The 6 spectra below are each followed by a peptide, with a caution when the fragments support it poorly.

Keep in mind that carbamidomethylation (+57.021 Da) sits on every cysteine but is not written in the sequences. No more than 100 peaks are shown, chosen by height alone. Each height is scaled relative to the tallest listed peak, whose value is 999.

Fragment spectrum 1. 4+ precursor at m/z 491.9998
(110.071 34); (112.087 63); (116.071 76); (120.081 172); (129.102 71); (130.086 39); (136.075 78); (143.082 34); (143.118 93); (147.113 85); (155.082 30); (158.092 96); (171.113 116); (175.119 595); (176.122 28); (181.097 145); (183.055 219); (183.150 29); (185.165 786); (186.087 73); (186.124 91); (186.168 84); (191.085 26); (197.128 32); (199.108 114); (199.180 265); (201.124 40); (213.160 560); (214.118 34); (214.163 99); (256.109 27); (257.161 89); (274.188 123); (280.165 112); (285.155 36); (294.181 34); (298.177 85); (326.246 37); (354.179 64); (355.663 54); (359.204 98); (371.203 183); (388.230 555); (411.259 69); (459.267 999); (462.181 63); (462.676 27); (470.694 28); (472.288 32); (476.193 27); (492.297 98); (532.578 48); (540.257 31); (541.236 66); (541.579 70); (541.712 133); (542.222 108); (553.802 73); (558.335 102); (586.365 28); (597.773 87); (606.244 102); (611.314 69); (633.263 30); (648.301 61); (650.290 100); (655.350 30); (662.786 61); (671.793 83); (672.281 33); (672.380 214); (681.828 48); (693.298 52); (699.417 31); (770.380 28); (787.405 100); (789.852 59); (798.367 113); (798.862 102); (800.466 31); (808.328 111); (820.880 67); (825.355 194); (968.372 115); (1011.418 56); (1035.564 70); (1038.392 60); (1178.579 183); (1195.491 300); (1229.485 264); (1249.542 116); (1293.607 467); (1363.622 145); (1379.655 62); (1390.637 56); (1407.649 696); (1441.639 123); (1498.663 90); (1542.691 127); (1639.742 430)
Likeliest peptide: VLLPTVLSMADDNVANVR and a calcium ion in place of two protons (+37.947 Da), position not fixed by the fragments (90%)
Matched peaks:
112.087: imm(R-NH3)
143.118: int. VA-CO
158.092: y1-NH3
171.113: int. VA
175.119: y1
176.122: y1 isotope
181.097: int. PT-H2O
185.165: a2
186.087: int. AN
186.124: int. NV-CO
186.168: a2 isotope
199.108: int. PT
201.124: int. TV
213.160: b2
214.118: int. NV
214.163: b2 isotope
257.161: y2-NH3
274.188: y2
280.165: int. PTV-H2O
285.155: int. NVA
298.177: int. PTV
326.246: b3
371.203: y3-NH3
388.230: y3
411.259: int. LPTV
459.267: y4
462.181: y8-NH3++
470.694: y8++
558.335: y5
606.244: y11-H2O++
655.350: y6-NH3
662.786: y12-H2O++
671.793: y12++
672.380: y6
770.380: y7-NH3
787.405: y7
1011.418: y9
1178.579: b11
1229.485: y11
1293.607: b12
1379.655: a13
1407.649: b13
1441.639: y13
1542.691: y14
1639.742: y15

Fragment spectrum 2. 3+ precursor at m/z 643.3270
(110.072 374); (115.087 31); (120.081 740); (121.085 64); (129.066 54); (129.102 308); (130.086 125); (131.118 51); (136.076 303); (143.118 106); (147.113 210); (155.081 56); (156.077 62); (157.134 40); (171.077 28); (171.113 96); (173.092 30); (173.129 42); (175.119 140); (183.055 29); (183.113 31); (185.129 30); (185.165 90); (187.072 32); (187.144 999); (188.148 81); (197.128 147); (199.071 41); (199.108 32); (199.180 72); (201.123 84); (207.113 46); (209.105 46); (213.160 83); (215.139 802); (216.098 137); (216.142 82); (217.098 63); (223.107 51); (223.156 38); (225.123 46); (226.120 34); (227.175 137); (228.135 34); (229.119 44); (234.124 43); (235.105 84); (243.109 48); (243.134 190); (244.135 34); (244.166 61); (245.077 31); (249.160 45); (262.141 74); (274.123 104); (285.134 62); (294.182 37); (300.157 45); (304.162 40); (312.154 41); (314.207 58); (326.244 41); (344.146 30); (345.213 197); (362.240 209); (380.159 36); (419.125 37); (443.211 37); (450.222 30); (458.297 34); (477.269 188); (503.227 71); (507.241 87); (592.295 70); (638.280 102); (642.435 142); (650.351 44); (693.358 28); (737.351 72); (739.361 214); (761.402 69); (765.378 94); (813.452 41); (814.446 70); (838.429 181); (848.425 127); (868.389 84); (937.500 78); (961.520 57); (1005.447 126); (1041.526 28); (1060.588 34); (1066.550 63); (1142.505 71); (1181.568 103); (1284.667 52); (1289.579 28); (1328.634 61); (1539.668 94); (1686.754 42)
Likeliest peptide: TLVATNFDEVVFDN(deam)SKK (99%)
Matched peaks:
120.081: imm(F)
121.085: imm(F) isotope
129.102: y1-H2O
130.086: y1-NH3
143.118: int. VA-CO
147.113: y1
155.081: int. AT-H2O
171.113: int. VA
173.092: int. AT
185.165: int. LV-CO
187.144: a2
188.148: a2 isotope
197.128: b2-H2O
201.123: int. EV-CO
213.160: int. LV
215.139: b2
216.098: int. TN
216.142: b2 isotope
229.119: int. EV
245.077: int. DE
314.207: b3
344.146: int. DEV
345.213: y3-NH3
362.240: y3
443.211: int. DEVV
477.269: y4
592.295: y5
739.361: y6
838.429: y7
937.500: y8
1066.550: y9
1181.568: y10
1328.634: y11

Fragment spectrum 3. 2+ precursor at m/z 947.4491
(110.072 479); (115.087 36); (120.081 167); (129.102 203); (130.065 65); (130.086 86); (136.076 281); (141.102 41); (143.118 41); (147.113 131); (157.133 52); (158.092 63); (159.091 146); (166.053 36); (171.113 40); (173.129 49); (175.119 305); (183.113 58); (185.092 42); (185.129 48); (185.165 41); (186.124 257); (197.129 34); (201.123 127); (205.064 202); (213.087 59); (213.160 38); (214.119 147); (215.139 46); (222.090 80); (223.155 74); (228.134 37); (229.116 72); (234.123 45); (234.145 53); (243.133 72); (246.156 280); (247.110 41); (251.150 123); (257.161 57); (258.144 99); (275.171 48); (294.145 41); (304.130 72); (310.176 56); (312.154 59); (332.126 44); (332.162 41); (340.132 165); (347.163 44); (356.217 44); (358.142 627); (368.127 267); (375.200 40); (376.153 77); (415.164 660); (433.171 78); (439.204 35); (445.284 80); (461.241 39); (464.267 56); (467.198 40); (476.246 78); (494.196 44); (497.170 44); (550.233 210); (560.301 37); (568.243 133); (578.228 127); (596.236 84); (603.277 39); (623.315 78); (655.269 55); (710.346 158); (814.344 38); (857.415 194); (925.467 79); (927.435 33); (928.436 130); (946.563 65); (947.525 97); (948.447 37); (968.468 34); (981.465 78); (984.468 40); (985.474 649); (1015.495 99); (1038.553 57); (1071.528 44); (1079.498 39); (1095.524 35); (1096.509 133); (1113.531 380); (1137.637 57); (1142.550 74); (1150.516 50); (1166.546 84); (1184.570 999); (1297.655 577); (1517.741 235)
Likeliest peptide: EVM(ox)GYIAQGAFSFTEAR as its M+1 isotope (99%)
Matched peaks:
120.081: imm(F)
136.076: imm(Y)
157.133: int. IA-CO
158.092: y1-NH3
175.119: y1
185.129: int. IA
201.123: a2
205.064: int. M(ox)G
229.116: b2
246.156: y2
247.110: int. VM(ox)
304.130: int. VM(ox)G
312.154: b3-CH4SO
358.142: b3-H2O
368.127: int. M(ox)GY
375.200: y3
376.153: b3
415.164: b4-H2O
433.171: b4
467.198: int. VM(ox)GY
476.246: y4
568.243: a5
578.228: b5-H2O
596.236: b5
623.315: y5
710.346: y6
857.415: y7
985.474: y9
1095.524: y10-H2O
1096.509: y10-NH3
1113.531: y10
1184.570: y11
1297.655: y12
1517.741: y14

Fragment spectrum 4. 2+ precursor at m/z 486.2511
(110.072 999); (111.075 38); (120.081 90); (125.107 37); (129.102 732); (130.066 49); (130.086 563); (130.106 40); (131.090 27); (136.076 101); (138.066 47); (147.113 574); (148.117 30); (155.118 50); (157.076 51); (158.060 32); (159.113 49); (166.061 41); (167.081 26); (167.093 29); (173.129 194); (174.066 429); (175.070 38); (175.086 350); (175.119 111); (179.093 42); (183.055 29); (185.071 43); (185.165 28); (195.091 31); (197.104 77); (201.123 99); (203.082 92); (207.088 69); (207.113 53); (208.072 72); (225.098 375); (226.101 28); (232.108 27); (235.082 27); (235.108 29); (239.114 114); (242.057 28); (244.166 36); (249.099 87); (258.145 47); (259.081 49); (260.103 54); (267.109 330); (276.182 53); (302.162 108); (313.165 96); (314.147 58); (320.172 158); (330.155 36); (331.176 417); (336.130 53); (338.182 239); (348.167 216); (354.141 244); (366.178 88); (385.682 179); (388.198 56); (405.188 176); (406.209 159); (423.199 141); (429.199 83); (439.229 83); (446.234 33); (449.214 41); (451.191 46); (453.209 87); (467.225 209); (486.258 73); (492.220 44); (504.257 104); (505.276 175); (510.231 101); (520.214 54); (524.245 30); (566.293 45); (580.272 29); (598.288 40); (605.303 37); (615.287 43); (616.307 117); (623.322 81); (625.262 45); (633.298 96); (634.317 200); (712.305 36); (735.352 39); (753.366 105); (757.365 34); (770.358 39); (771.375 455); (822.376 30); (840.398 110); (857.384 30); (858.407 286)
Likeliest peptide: LSHEVGW(ox)K (75%); alternatively something unlisted (25%)
Matched peaks:
110.072: imm(H)
111.075: imm(H) isotope
129.102: y1-H2O
130.086: y1-NH3
130.106: y1-H2O isotope
131.090: y1-NH3 isotope
147.113: y1
148.117: y1 isotope
173.129: a2
197.104: int. SH-CO
201.123: b2
207.088: int. SH-H2O
225.098: int. SH
226.101: int. SH isotope
232.108: int. GW(ox)-CO
239.114: int. HE-CO
249.099: int. HE-H2O
260.103: int. GW(ox)
267.109: int. HE
320.172: b3-H2O
331.176: y2-H2O
336.130: int. SHE-H2O
338.182: b3
348.167: int. HEV-H2O
354.141: int. SHE
366.178: int. HEV
388.198: y3-H2O
406.209: y3
423.199: int. HEVG
439.229: a4
449.214: b4-H2O
453.209: int. SHEV
467.225: b4
505.276: y4
566.293: b5
605.303: b6-H2O
616.307: y5-H2O
634.317: y5
753.366: y6-H2O
771.375: y6
840.398: y7-H2O
858.407: y7

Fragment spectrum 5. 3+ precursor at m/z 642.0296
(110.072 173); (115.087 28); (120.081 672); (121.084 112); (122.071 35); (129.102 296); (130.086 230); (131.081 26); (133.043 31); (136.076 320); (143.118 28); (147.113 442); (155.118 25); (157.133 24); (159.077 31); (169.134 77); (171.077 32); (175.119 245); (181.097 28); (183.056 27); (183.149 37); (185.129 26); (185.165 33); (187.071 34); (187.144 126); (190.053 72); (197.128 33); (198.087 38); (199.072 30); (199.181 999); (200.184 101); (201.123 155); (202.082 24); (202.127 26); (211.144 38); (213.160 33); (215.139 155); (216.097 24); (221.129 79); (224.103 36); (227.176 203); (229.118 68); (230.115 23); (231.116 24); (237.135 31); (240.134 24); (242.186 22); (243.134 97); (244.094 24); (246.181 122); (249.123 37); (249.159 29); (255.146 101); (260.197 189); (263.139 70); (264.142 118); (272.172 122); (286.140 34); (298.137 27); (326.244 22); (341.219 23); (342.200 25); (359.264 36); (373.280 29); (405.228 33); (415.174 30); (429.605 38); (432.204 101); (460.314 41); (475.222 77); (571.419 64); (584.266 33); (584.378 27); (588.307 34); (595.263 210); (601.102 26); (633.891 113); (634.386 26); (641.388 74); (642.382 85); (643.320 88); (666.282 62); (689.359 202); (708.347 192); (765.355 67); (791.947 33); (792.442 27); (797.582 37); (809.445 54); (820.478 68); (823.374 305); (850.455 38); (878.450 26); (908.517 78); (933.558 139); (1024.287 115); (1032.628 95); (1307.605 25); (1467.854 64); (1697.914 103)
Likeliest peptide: LIDN(deam)GLGAHVLSSSVSLLK (90%)
Matched peaks:
110.072: imm(H)
129.102: y1-H2O
130.086: y1-NH3
147.113: y1
187.144: y3++
199.181: a2
200.184: a2 isotope
227.176: b2
242.186: y2-H2O
260.197: y2
286.140: int. N(deam)GL
342.200: b3
373.280: y3
460.314: y4
791.947: y16++
792.442: y16++ isotope
820.478: y8
933.558: y9
1032.628: y10
1467.854: y15
1697.914: y17

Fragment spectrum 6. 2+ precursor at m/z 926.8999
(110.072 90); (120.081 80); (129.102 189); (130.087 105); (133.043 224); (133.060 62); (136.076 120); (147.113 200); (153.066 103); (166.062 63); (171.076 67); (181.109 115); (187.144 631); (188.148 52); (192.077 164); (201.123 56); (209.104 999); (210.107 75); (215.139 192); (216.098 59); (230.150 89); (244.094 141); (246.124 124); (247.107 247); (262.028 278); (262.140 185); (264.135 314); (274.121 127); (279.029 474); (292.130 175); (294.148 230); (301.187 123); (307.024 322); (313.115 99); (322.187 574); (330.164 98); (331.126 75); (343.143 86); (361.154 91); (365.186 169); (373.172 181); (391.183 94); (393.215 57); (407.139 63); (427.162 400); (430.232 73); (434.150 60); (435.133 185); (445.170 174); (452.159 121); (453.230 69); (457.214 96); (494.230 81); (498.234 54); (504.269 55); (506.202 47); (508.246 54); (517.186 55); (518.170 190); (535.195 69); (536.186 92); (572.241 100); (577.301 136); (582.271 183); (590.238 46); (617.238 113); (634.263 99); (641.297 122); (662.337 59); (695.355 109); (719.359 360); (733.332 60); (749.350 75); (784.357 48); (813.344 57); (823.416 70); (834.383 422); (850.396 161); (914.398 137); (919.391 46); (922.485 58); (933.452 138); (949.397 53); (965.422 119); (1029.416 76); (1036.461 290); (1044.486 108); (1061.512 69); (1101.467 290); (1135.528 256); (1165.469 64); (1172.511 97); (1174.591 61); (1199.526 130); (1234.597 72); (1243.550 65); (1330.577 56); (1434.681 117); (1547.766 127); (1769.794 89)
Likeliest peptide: TIDQSAASETFEDYM(ox)K as its M+1 isotope (80%); alternatively something unlisted (20%)
Matched peaks:
120.081: imm(F)
129.102: y1-H2O
130.087: y1-NH3
136.076: imm(Y)
147.113: y1
187.144: a2
188.148: a2 isotope
215.139: b2
230.150: y2-CH4SO
294.148: y2
330.164: b3
393.215: y3-CH4SO
457.214: y3
572.241: y4
784.357: y6-CH4SO
949.397: y7
1101.467: y9-CH4SO
1165.469: y9
1172.511: y10-CH4SO
1243.550: y11-CH4SO
1330.577: y12-CH4SO

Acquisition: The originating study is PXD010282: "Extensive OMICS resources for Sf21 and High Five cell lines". The study's record names Spodoptera frugiperda and Trichoplusia ni. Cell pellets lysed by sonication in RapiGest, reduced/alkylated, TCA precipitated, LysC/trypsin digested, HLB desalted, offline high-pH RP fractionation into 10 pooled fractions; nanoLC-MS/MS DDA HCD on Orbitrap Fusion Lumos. The protease used was trypsin. Fragment m/z values are singly charged equivalents where a charge could be assigned, and as recorded otherwise.